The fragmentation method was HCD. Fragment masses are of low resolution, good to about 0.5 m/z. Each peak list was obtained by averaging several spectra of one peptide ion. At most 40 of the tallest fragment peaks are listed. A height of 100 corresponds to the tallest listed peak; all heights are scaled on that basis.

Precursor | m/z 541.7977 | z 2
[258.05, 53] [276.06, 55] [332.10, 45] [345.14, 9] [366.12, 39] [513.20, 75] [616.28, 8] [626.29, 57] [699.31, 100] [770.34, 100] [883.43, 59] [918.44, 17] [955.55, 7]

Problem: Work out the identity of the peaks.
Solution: y2 = 276.06, y5 = 699.31, y6 = 770.34, y7 = 883.43, b4-H2O = 366.12, b5-H2O = 513.20, b6-H2O = 626.29, b8-H2O = 918.44, a6 = 616.28

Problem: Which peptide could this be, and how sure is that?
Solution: QALAFIYEK (confidence 99%)

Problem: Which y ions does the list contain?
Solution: y2, y5, y6 and y7.